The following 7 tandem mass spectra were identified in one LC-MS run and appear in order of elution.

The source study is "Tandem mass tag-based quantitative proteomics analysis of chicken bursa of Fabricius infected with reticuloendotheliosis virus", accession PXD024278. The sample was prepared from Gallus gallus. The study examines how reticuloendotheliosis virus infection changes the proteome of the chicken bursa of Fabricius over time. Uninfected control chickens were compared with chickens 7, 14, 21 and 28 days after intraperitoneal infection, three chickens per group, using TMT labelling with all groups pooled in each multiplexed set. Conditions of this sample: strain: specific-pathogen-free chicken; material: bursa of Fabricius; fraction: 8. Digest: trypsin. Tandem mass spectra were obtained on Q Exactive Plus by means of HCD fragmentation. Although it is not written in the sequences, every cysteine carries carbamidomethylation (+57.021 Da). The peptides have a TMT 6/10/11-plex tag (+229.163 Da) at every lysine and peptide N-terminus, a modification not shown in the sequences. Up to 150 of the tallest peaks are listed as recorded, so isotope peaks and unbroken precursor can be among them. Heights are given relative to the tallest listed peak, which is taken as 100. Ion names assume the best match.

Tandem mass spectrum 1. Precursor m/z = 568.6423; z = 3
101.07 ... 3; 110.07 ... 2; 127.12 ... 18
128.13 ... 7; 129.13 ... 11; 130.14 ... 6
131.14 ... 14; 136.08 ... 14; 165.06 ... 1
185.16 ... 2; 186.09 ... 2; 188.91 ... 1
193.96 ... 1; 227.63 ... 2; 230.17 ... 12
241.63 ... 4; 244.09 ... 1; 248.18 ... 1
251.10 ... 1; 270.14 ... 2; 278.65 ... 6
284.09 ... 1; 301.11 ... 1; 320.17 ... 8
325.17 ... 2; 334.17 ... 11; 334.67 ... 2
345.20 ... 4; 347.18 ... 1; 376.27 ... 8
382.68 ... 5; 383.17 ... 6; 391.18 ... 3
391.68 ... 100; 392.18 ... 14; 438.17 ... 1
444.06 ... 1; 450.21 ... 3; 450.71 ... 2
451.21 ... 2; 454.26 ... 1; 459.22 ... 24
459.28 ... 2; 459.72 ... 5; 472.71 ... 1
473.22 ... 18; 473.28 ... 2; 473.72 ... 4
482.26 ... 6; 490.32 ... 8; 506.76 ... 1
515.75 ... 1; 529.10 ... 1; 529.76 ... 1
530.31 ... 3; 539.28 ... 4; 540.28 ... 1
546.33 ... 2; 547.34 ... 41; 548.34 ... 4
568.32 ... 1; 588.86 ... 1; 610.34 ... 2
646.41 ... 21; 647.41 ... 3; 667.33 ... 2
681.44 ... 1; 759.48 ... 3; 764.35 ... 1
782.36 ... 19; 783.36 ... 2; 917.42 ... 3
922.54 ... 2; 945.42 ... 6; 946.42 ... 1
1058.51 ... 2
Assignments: 376.27 [y1]; 490.32 [y2]; 547.34 [y3]; 646.41 [y4]; 759.48 [y5]; 922.54 [y6]; 345.20 [b1]; 482.26 [b2]; 241.63 [b2^2]; 539.28 [b3]; 270.14 [b3^2]; 667.33 [b4]; 334.17 [b4^2]; 782.36 [b5]; 391.68 [b5^2]; 945.42 [b6]; 473.22 [b6^2]; 1058.51 [b7]; 529.76 [b7^2]; 473.28 [y2-17]; 530.31 [y3-17]; 325.17 [b4-18^2]; 764.35 [b5-18]; 382.68 [b5-18^2]; 383.17 [b5-17^2]; 454.26 [a2]; 186.09 [GQ internal]; 244.09 [QD internal]; 301.11 [GQD internal]; 438.17 [HGQD internal]; 101.07 [immonium Q]; 110.07 [immonium H]; 136.08 [immonium Y]; 230.17 [cleaved tag]; 127.12 [reporter]; 128.13 [reporter]; 129.13 [reporter]; 130.14 [reporter]; 131.14 [reporter]; 334.67 [b4^2 isotope]; 392.18 [b5^2 isotope]; 473.72 [b6^2 isotope]; 540.28 [b3 isotope]; 548.34 [y3 isotope]; 647.41 [y4 isotope]; 946.42 [b6 isotope]
Peptide: DHGQDYLVGNK (very high)
PTMs: only the fixed ones | Monoisotopic mass: 1702.9044 Da | Precursor error: +0.4 ppm

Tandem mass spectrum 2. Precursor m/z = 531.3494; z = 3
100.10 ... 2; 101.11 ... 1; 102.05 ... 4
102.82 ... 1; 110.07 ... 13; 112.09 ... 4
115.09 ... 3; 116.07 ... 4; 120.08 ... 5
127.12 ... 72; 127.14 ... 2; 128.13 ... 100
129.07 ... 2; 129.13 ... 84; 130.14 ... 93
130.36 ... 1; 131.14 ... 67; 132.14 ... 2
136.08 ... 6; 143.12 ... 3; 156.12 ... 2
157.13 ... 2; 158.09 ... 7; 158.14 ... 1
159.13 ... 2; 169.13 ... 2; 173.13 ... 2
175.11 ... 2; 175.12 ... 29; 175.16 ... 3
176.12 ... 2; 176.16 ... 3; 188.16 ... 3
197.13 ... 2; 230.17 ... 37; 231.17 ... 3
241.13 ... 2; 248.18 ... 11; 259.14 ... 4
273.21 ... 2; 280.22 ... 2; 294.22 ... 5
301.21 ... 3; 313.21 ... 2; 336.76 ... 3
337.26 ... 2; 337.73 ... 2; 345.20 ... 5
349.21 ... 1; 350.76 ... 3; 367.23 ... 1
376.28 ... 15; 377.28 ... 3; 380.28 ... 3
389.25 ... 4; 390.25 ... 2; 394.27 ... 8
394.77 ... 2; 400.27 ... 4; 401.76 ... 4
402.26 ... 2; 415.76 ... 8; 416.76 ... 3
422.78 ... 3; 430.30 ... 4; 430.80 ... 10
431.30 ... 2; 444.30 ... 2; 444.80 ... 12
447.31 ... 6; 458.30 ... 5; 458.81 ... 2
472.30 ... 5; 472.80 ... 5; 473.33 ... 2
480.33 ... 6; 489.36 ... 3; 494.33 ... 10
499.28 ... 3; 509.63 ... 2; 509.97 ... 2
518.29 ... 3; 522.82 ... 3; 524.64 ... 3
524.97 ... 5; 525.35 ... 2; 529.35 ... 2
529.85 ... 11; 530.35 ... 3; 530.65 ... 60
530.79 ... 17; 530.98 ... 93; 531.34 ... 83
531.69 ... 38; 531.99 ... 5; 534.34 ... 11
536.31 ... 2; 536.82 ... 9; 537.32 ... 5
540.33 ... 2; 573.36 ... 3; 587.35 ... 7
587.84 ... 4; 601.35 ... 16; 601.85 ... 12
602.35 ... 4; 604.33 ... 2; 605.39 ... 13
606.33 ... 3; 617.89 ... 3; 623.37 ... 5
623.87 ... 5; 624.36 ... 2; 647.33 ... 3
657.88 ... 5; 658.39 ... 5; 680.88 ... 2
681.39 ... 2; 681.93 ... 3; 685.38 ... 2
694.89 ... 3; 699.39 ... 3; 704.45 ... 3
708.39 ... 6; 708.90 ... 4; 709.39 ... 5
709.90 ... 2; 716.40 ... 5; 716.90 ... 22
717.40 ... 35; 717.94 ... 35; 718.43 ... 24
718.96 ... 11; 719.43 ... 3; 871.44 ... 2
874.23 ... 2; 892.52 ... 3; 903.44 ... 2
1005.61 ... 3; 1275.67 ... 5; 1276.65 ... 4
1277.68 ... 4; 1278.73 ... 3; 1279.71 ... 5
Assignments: 376.28 [y1]; 447.31 [y2]; 534.34 [y3]; 605.39 [y4]; 704.45 [y5]; 892.52 [y7]; 1005.61 [y8]; 294.22 [b1^2]; 350.76 [b2^2]; 394.27 [b3^2]; 444.80 [b4^2]; 494.33 [b5^2]; 573.36 [b7^2]; 525.35 [precursor-18^3]; 230.17 [cleaved tag]; 127.12 [reporter]; 127.14 [reporter]; 128.13 [reporter]; 129.13 [reporter]; 130.14 [reporter]; 131.14 [reporter]; 132.14 [reporter isotope]; 231.17 [cleaved tag isotope]; 377.28 [y1 isotope]; 394.77 [b3^2 isotope]
Peptide: KLSTVASAK (very high)
PTMs: only the fixed ones | Monoisotopic mass: 1591.0277 Da | Precursor error: -0.9 ppm

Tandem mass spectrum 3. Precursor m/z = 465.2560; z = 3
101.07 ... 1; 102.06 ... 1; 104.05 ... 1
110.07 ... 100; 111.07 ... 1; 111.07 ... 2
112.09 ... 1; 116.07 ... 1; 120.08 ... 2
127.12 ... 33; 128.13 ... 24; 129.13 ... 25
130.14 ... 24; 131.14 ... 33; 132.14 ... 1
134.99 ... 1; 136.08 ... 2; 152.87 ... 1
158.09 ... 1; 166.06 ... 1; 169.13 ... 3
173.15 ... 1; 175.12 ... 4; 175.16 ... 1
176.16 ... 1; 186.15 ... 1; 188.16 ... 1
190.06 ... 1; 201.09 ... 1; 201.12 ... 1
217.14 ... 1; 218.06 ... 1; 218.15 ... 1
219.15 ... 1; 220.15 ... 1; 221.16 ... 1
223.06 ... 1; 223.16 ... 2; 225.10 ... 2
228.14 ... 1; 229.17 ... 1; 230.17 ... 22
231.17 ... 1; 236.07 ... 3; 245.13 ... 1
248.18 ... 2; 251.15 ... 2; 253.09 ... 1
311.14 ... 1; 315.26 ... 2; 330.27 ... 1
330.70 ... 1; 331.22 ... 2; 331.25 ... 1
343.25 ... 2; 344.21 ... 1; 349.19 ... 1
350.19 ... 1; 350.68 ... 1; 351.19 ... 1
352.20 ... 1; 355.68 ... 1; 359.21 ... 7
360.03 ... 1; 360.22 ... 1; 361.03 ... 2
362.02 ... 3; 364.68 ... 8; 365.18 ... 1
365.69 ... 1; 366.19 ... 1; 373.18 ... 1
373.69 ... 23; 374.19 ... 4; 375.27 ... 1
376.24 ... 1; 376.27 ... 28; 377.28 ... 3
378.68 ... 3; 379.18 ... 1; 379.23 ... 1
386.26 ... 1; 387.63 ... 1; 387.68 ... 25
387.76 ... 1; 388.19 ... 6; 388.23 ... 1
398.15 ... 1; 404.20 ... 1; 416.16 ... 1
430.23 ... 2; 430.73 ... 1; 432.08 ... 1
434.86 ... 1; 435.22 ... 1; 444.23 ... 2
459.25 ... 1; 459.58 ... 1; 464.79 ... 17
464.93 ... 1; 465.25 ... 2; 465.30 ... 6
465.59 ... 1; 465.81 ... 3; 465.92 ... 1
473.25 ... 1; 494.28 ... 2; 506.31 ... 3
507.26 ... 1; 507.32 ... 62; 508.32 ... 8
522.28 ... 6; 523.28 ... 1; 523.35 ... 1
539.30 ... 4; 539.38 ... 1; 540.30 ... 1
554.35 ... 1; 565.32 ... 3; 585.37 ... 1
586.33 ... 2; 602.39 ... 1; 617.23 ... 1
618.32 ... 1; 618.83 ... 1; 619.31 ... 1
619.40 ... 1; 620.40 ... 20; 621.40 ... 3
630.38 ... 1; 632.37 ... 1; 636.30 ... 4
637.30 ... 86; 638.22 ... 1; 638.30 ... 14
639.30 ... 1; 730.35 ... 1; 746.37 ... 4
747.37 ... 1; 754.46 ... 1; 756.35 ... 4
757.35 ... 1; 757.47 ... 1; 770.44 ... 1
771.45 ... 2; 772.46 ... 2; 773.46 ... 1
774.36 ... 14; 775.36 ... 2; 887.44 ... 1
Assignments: 376.27 [y1]; 507.32 [y2]; 620.40 [y3]; 379.23 [y4^2]; 359.21 [b1]; 522.28 [b2]; 637.30 [b3]; 774.36 [b4]; 387.68 [b4^2]; 887.44 [b5]; 444.23 [b5^2]; 602.39 [y3-18]; 756.35 [b4-18]; 378.68 [b4-18^2]; 435.22 [b5-18^2]; 331.22 [a1]; 494.28 [a2]; 746.37 [a4]; 459.25 [precursor-18^3]; 223.16 [HL-28 internal]; 225.10 [DH-28 internal]; 251.15 [HL internal]; 253.09 [DH internal]; 416.16 [YDH internal]; 102.06 [immonium E]; 104.05 [immonium M]; 110.07 [immonium H]; 136.08 [immonium Y]; 230.17 [cleaved tag]; 127.12 [reporter]; 128.13 [reporter]; 129.13 [reporter]; 130.14 [reporter]; 131.14 [reporter]; 111.07 [immonium H isotope]; 132.14 [reporter isotope]; 231.17 [cleaved tag isotope]; 360.22 [b1 isotope]; 377.28 [y1 isotope]; 379.18 [b4-18^2 isotope]; 388.19 [b4^2 isotope]; 459.58 [precursor-18^3 isotope]; 508.32 [y2 isotope]; 523.28 [b2 isotope]; 621.40 [y3 isotope]; 638.30 [b3 isotope]; 639.30 [b3 2nd isotope]; 747.37 [a4 isotope]; 757.35 [b4-18 isotope]; 775.36 [b4 isotope]
Peptide: EYDHLMK (very high)
PTMs: only the fixed ones | Monoisotopic mass: 1392.7477 Da | Precursor error: -1.1 ppm

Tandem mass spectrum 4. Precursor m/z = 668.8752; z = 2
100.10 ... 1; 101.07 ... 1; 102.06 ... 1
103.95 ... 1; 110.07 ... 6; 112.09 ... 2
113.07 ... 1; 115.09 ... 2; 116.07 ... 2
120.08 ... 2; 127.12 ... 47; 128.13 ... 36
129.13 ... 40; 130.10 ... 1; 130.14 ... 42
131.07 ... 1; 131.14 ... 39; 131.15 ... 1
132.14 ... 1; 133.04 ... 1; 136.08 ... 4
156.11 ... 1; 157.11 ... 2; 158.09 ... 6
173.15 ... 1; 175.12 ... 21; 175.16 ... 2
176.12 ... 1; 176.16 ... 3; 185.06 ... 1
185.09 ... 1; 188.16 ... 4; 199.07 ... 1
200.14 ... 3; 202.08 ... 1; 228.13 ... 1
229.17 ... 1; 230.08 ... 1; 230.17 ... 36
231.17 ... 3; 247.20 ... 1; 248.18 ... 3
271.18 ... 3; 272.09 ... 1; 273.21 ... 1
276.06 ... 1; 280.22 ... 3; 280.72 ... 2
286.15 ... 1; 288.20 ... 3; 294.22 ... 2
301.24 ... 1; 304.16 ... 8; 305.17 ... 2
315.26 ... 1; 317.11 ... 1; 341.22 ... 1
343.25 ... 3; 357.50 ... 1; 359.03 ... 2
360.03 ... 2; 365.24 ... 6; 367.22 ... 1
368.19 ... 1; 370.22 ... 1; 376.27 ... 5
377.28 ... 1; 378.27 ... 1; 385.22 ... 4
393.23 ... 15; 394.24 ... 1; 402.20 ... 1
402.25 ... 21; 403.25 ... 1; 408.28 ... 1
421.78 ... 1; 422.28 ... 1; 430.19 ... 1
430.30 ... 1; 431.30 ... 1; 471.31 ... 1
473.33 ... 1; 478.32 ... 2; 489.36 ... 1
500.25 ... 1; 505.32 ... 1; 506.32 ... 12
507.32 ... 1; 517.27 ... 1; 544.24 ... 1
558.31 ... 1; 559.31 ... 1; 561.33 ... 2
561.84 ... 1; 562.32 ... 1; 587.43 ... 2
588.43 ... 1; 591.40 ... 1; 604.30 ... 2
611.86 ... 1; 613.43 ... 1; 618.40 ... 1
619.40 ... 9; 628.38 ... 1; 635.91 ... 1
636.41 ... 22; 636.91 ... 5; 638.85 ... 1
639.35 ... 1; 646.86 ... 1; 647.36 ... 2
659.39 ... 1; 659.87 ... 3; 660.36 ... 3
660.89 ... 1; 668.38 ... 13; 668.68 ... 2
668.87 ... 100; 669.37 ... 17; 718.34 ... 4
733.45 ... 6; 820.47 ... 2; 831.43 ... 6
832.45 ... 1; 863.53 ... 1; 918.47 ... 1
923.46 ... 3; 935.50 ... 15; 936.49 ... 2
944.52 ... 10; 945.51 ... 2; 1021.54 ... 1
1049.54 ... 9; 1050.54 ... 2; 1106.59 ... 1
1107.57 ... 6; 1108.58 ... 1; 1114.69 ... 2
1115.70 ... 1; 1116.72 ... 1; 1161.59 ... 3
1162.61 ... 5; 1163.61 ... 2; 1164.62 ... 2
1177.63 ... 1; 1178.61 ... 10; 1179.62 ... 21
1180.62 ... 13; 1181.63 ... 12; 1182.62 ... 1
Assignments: 175.12 [y1]; 288.20 [y2]; 402.25 [y3]; 517.27 [y4]; 604.30 [y5]; 718.34 [y6]; 831.43 [y7]; 944.52 [y8]; 393.23 [b1]; 506.32 [b2]; 619.40 [b3]; 733.45 [b4]; 820.47 [b5]; 935.50 [b6]; 1049.54 [b7]; 1162.61 [b8]; 157.11 [y1-18]; 158.09 [y1-17]; 271.18 [y2-17]; 385.22 [y3-17]; 500.25 [y4-17]; 918.47 [b6-17]; 365.24 [a1]; 478.32 [a2]; 591.40 [a3]; 1021.54 [a7]; 659.87 [precursor-18^2]; 660.36 [precursor-17^2]; 668.87 [precursor^2]; 200.14 [LN-28 internal]; 202.08 [NS internal]; 228.13 [LN internal]; 230.08 [DN internal]; 317.11 [NSD internal]; 430.19 [LNSD internal]; 112.09 [immonium R-17]; 136.08 [immonium Y]; 230.17 [cleaved tag]; 127.12 [reporter]; 128.13 [reporter]; 129.13 [reporter]; 130.14 [reporter]; 131.14 [reporter]; 131.15 [reporter]; 132.14 [reporter isotope]; 176.12 [y1 isotope]; 231.17 [cleaved tag isotope]; 394.24 [b1 isotope]; 403.25 [y3 isotope]; 507.32 [b2 isotope]; 669.37 [precursor^2 isotope]; 945.51 [y8 isotope]; 1050.54 [b7 isotope]; 1163.61 [b8 isotope]; 1164.62 [b8 2nd isotope]
Peptide: YLLNSDNIR (very high)
PTMs: only the fixed ones | Monoisotopic mass: 1335.7350 Da | Precursor error: +0.7 ppm

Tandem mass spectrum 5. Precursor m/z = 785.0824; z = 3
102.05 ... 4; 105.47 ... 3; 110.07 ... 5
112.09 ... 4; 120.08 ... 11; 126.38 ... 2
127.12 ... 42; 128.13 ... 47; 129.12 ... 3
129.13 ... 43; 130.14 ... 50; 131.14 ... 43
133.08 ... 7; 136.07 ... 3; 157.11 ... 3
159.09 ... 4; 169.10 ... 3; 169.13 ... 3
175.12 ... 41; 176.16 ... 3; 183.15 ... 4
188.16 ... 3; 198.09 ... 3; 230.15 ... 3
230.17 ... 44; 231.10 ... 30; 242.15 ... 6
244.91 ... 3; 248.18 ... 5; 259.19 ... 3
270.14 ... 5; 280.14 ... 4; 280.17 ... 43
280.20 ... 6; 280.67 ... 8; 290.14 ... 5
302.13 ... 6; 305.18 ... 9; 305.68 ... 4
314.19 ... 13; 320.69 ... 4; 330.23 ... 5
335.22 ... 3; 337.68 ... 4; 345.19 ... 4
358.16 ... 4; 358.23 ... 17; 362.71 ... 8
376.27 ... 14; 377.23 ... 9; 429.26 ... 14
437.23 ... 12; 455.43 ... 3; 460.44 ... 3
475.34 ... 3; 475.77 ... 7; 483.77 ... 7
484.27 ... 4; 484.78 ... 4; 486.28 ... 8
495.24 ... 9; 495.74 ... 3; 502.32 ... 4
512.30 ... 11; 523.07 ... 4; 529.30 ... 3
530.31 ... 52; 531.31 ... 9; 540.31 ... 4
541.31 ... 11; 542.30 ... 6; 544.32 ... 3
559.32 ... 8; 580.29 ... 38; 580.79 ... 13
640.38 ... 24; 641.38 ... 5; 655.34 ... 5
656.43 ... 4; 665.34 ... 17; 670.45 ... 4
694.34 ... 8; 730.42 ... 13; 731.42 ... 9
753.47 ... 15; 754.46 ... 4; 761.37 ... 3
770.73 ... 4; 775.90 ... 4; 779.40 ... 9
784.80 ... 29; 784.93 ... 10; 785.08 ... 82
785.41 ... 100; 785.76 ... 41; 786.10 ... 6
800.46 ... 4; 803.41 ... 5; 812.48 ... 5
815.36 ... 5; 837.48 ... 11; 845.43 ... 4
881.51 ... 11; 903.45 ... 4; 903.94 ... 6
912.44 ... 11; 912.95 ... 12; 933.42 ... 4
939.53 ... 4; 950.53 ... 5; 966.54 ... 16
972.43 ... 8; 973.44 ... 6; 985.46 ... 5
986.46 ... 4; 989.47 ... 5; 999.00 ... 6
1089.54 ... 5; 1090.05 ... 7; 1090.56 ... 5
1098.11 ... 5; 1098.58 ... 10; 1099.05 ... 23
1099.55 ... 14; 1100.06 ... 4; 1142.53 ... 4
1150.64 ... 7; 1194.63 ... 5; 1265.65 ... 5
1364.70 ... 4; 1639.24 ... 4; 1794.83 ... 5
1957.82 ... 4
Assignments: 175.12 [y1]; 290.14 [y2]; 559.32 [y4]; 280.17 [y4^2]; 337.68 [y5^2]; 803.41 [y6]; 989.47 [y7]; 495.24 [y7^2]; 580.29 [y9^2]; 694.34 [y11^2]; 912.44 [y15^2]; 358.23 [b1]; 429.26 [b2]; 530.31 [b3]; 837.48 [b6]; 966.54 [b7]; 1194.63 [b9]; 157.11 [y1-18]; 541.31 [y4-18]; 542.30 [y4-17]; 972.43 [y7-17]; 1142.53 [y9-17]; 903.45 [y15-18^2]; 903.94 [y15-17^2]; 512.30 [b3-18]; 330.23 [a1]; 502.32 [a3]; 779.40 [precursor-17^3]; 785.08 [precursor^3]; 270.14 [ATP internal]; 358.16 [ELD internal]; 437.23 [PPIE internal]; 665.34 [PPIELD internal]; 102.05 [immonium E]; 112.09 [immonium R-17]; 159.09 [immonium W]; 230.17 [cleaved tag]; 127.12 [reporter]; 128.13 [reporter]; 129.13 [reporter]; 130.14 [reporter]; 131.14 [reporter]; 280.67 [y4^2 isotope]; 531.31 [b3 isotope]; 580.79 [y9^2 isotope]; 785.41 [precursor^3 isotope]; 912.95 [y15^2 isotope]; 973.44 [y7-17 isotope]
Peptide: QATPPIELDAVWEDIRDR (very high)
PTMs: only the fixed ones | Monoisotopic mass: 2352.2277 Da | Precursor error: -1.0 ppm

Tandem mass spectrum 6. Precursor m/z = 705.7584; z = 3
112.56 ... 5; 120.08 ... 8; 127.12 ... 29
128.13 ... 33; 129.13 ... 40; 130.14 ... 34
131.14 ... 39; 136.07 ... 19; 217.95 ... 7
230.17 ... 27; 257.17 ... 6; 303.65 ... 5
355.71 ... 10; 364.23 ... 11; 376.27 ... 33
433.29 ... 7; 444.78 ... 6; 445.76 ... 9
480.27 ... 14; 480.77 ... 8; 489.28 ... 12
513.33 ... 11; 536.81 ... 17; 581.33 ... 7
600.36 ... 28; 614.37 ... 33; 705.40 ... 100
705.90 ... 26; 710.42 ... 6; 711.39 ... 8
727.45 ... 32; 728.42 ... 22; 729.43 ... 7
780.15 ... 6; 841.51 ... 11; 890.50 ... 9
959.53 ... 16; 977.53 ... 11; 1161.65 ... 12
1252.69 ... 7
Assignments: 376.27 [y1]; 513.33 [y2]; 257.17 [y2^2]; 600.36 [y3]; 728.42 [y4]; 841.51 [y5]; 614.37 [b4]; 727.45 [b5]; 890.50 [b6]; 710.42 [y4-18]; 711.39 [y4-17]; 355.71 [y4-18^2]; 959.53 [b7-18]; 136.07 [immonium Y]; 230.17 [cleaved tag]; 127.12 [reporter]; 128.13 [reporter]; 129.13 [reporter]; 130.14 [reporter]; 131.14 [reporter]; 729.43 [y4 isotope]
Peptide: AAEILYSLALIQSHK (very high)
PTMs: only the fixed ones | Monoisotopic mass: 2114.2505 Da | Precursor error: +1.3 ppm

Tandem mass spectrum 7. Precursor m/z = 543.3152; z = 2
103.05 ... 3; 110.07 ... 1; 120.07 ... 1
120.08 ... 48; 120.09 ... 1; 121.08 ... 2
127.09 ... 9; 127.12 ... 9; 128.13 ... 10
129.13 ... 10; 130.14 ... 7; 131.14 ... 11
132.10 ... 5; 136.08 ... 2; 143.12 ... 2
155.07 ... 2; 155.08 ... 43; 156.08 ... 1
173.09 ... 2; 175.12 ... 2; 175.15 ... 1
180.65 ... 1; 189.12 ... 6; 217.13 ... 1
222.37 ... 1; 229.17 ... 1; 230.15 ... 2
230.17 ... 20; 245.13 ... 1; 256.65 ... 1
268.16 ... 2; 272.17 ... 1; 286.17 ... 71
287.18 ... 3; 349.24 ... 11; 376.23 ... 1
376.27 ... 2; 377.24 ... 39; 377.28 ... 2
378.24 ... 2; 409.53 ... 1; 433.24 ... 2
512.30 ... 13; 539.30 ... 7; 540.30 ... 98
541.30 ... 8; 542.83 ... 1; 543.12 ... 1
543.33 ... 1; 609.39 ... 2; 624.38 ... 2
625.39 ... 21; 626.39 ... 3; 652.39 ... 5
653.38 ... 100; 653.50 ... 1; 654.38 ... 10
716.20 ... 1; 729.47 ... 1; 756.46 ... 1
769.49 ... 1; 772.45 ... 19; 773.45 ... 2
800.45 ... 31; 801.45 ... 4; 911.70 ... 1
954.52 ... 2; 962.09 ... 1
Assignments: 132.10 [y1]; 189.12 [y2]; 286.17 [y3]; 433.24 [y4]; 377.24 [b1]; 540.30 [b2]; 653.38 [b3]; 800.45 [b4]; 954.52 [b6]; 268.16 [y3-18]; 349.24 [a1]; 512.30 [a2]; 625.39 [a3]; 772.45 [a4]; 127.09 [PG-28 internal]; 155.08 [PG internal]; 217.13 [FP-28 internal]; 245.13 [FP internal]; 120.08 [immonium F]; 136.08 [immonium Y]; 230.17 [cleaved tag]; 127.12 [reporter]; 128.13 [reporter]; 129.13 [reporter]; 130.14 [reporter]; 131.14 [reporter]; 121.08 [immonium F isotope]; 156.08 [PG internal isotope]; 287.18 [y3 isotope]; 378.24 [b1 isotope]; 541.30 [b2 isotope]; 626.39 [a3 isotope]; 654.38 [b3 isotope]; 773.45 [a4 isotope]; 801.45 [b4 isotope]
Peptide: FYLFPGL (very high)
PTMs: only the fixed ones | Monoisotopic mass: 1084.6160 Da | Precursor error: -0.1 ppm